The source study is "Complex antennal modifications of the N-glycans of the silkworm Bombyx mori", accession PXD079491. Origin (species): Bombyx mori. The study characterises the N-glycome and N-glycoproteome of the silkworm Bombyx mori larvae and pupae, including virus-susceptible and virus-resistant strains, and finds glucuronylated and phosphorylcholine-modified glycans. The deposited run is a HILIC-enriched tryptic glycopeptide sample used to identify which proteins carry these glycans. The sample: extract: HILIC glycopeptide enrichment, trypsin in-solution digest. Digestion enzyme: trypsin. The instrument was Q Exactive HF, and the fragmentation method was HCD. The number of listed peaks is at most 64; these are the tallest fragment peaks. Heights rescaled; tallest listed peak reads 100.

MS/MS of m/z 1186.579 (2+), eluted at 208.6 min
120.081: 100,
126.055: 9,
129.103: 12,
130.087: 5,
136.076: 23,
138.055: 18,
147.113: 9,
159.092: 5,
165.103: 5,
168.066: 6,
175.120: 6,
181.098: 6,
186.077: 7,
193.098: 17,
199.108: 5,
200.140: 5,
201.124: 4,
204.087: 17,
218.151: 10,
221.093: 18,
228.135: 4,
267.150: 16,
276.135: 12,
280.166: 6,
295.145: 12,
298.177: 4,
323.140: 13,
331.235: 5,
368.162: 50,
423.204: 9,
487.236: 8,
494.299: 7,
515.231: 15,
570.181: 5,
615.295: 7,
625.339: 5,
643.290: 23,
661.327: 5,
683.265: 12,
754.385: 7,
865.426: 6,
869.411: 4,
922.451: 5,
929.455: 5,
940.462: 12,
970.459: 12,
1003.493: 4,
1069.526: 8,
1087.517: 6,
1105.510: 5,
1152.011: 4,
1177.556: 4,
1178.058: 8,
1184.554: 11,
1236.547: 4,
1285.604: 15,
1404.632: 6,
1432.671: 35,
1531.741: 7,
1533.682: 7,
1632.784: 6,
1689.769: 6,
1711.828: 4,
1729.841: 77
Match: GYFFQPTVFTDVTDEMYIAK
Confidence in the match: 0.99
Alternatives: none in contention
Molecular formula: C112H158N22O33S
Bond coverage: 18 of 19
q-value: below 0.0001
Protein match: 10-formyltetrahydrofolate dehydrogenase (A0A8R2M4A7)
Species: Bombyx mori
Fragment annotation: {"imm. F": 120.081, "y1-H2O": 129.103, "y1-NH3": 130.087, "imm. Y": 136.076, "y1": 147.113, "int PT-H2O": 181.098, "a2": 193.098, "int PT": 199.108, "y2-H2O": 200.140, "y2-NH3": 201.124, "y2": 218.151, "b2": 221.093, "int FF-CO": 267.150, "int FQ": 276.135, "int PTV-H2O": 280.166, "int FF": 295.145, "int PTV": 298.177, "y3": 331.235, "b3": 368.162, "int FFQ": 423.204, "a4": 487.236, "y4": 494.299, "b4": 515.231, "a5": 615.295, "y5": 625.339, "b5": 643.290, "y6": 754.385, "y15(2+)": 865.426, "y7": 869.411, "b8-H2O": 922.451, "y16(2+)": 929.455, "b8": 940.462, "y8": 970.459, "y9": 1069.526, "parent-H2O(2+)": 1177.556, "parent-NH3(2+)": 1178.058, "y10": 1184.554, "y11": 1285.604, "y12": 1432.671, "y13": 1531.741, "y14": 1632.784, "y15-H2O": 1711.828, "y15": 1729.841}